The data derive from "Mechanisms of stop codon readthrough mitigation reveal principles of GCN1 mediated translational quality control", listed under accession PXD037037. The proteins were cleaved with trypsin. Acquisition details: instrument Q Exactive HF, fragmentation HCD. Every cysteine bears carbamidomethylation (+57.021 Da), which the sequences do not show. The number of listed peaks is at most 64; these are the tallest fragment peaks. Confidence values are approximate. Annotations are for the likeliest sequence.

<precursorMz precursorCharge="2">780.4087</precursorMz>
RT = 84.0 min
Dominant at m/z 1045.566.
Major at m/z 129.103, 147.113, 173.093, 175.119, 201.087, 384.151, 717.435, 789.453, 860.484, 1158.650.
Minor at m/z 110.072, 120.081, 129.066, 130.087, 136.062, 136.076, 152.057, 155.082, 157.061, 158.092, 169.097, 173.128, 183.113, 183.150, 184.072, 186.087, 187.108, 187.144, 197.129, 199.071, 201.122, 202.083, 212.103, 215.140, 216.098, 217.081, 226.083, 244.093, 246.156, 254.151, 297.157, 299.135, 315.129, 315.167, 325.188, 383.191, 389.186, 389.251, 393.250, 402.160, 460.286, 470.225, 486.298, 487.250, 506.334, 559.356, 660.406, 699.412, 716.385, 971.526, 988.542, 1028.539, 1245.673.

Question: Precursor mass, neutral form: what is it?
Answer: Taking the proton mass 1.00728 off the m/z and then multiplying by 2 gives 1558.803 Da.

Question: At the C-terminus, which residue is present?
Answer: Arginine, R.

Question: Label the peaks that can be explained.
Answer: 175.119 (y(1) +R); 389.251 (y(3) +TI); 460.286 (y(4) +A); 559.356 (y(5) +V); 660.406 (y(6) +T); 789.453 (y(7) +E); 860.484 (y(8) +A); 988.542 (y(9) +Q); 1045.566 (y(10) +G); 1158.650 (y(11) +L); 1245.673 (y(12) +S); 201.087 (b(2) +AE); 315.129 (b(3) +N); 402.160 (b(4) +S); 158.092 (y(1)-NH3); 971.526 (y(9)-NH3); 1028.539 (y(10)-NH3); 384.151 (b(4)-H2O); 173.093 (a(2)); 173.128 (internal SL-CO); 183.113 (internal SL-H2O); 184.072 (internal NS-H2O); 186.087 (internal GQ); 187.144 (internal TI-CO); 197.129 (internal TI-H2O); 201.122 (internal SL); 202.083 (internal NS); 215.140 (internal TI); 216.098 (internal EN-CO); 226.083 (internal EN-H2O); 244.093 (internal EN); 297.157 (internal NSL-H2O); 315.167 (internal NSL)

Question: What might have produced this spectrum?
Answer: {"AENSLGQAETVATIR": "very high, 99%"}